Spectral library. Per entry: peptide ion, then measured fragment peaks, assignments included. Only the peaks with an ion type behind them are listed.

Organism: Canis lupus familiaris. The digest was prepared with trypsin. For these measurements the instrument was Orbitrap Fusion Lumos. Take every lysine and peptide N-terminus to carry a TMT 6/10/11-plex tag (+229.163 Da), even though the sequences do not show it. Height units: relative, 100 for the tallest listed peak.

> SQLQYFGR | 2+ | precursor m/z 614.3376
101.071 ... 6 = immonium Q, 112.087 ... 6 = immonium R-NH3, 120.080 ... 23 = immonium F, 136.075 ... 28 = immonium Y, 158.092 ... 14 = y1-NH3,
175.118 ... 39 = y1, 215.113 ... 14 = y2-NH3, 230.170 ... 90 = whole tag, 232.140 ... 15 = y2, 317.202 ... 16 = b1,
362.182 ... 18 = y3-NH3, 379.209 ... 11 = y3, 417.266 ... 8 = a2, 445.261 ... 61 = b2, 525.244 ... 9 = y4-NH3,
530.350 ... 11 = a3, 542.272 ... 10 = y4, 558.345 ... 46 = b3, 658.407 ... 15 = a4, 670.333 ... 9 = y5,
686.403 ... 100 = b4, 783.416 ... 19 = y6, 821.471 ... 16 = a5, 849.469 ... 52 = b5, 911.475 ... 19 = y7,
996.534 ... 10 = b6
Reliability: very high

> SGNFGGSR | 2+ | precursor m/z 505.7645
112.087 ... 15 = immonium R-NH3, 120.081 ... 24 = immonium F, 145.060 ... 8 = internal GS, 158.092 ... 36 = y1-NH3, 175.118 ... 67 = y1,
230.170 ... 92 = whole tag, 245.124 ... 26 = y2-NH3, 262.118 ... 7 = internal NF, 262.150 ... 7 = y2, 289.207 ... 13 = a1,
302.146 ... 14 = y3-NH3, 317.202 ... 17 = b1, 319.173 ... 7 = y3, 359.168 ... 16 = y4-NH3, 374.224 ... 12 = b2,
376.194 ... 18 = y4, 460.271 ... 18 = a3, 488.267 ... 100 = b3, 523.263 ... 15 = y5, 607.341 ... 44 = a4,
620.280 ... 12 = y6-NH3, 635.336 ... 33 = b4, 637.308 ... 7 = y6, 664.364 ... 10 = a5, 677.296 ... 6 = y7-NH3,
692.358 ... 45 = b5, 694.328 ... 36 = y7, 721.386 ... 18 = a6, 749.380 ... 58 = b6, 808.415 ... 26 = a7,
818.393 ... 8 = b7-H2O, 836.408 ... 27 = b7
Reliability: very high